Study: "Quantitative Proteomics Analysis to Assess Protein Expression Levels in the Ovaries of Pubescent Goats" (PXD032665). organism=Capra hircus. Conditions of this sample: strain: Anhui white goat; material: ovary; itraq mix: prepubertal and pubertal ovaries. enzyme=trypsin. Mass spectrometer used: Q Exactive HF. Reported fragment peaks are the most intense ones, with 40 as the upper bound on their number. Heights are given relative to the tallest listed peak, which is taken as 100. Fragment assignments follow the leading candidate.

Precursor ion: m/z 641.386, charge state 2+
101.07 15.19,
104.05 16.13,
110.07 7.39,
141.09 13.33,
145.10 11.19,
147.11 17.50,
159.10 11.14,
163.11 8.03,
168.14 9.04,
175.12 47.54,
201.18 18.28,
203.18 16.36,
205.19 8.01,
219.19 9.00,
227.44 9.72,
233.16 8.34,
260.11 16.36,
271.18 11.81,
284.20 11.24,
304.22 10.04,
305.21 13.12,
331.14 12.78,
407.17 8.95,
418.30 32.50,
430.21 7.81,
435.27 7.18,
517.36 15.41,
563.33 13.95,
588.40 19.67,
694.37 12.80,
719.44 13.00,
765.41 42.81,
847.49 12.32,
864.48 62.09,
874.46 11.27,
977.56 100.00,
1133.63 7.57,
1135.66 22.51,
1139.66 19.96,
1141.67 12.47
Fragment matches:
101.07	Imm-Q
104.05	Imm-M
175.12	y1
260.11	int. MQ
271.18	y2-NH3
331.14	int. AMQ
407.17	int. MQF
418.30	b1
430.21	int. VAMQ
435.27	y3
517.36	b2
563.33	y4
588.40	b3
694.37	y5
719.44	b4
765.41	y6
847.49	b5
864.48	y7
977.56	b6-NH3
Possible peptides:
#1 (+304.21)-IVAMQFIR (99%)
Mods: an iTRAQ 8-plex tag on the N-terminus
Chemical formula: C52[13C]7H100N15[15N]O13S
Bonds covered: 6 of 7
Precursor neutral mass: 1280.757 Da